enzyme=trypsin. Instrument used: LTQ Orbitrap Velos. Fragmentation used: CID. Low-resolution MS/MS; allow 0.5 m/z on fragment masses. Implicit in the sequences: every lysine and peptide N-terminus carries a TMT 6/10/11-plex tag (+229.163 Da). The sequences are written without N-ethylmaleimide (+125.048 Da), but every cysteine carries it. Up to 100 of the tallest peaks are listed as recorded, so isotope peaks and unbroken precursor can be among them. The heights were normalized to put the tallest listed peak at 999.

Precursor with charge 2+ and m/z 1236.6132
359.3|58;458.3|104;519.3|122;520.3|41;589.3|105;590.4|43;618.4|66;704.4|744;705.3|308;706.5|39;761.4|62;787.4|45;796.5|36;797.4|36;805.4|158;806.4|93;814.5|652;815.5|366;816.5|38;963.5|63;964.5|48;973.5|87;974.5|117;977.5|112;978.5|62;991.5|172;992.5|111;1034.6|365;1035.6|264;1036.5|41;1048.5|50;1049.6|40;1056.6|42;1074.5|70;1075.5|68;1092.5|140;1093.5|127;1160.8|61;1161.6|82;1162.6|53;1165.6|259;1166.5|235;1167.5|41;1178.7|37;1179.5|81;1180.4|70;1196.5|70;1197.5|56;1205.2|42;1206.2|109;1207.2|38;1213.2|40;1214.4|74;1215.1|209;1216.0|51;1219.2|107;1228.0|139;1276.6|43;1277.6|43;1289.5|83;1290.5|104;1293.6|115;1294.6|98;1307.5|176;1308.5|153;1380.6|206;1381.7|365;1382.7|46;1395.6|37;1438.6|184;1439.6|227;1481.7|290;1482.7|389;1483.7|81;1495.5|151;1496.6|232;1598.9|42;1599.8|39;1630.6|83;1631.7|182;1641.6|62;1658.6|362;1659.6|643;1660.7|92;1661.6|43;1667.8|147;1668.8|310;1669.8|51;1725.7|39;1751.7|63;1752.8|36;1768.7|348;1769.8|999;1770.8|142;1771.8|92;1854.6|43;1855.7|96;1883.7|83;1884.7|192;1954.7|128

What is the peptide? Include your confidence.
EVMDTWTSQMGYPVVTVSGR
P(correct): 99%

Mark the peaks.
359.3 → b1
458.3 → b2
519.3 → y5
520.3 → y5 iso1
589.3 → b3
590.4 → b3 iso1
618.4 → y6
704.4 → b4
705.3 → b4 iso1
787.4 → b5-H2O
796.5 → y8-H2O
797.4 → y8-NH3
805.4 → b5
806.4 → b5 iso1
814.5 → y8
815.5 → y8 iso1
963.5 → a6
973.5 → b6-H2O
977.5 → y9
978.5 → y9 iso1
991.5 → b6
992.5 → b6 iso1
1034.6 → y10
1035.6 → y10 iso1
1074.5 → b7-H2O
1092.5 → b7
1161.6 → b8-H2O
1162.6 → b8-H2O iso1
1165.6 → y11
1166.5 → y11 iso1
1179.5 → b8
1180.4 → b8 iso1
1276.6 → y12-NH3
1277.6 → y12-NH3 iso1
1289.5 → b9-H2O
1290.5 → b9-NH3
1293.6 → y12
1294.6 → y12 iso1
1307.5 → b9
1308.5 → b9 iso1
1380.6 → y13
1438.6 → b10
1481.7 → y14
1495.5 → b11
1641.6 → b12-NH3
1658.6 → b12
1667.8 → y15
1751.7 → y16-NH3
1752.8 → y16-NH3 iso1
1768.7 → y16
1883.7 → y17

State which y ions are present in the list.
y5, y6, y8, y9, y10, y11, y12, y13, y14, y15, y16 and y17.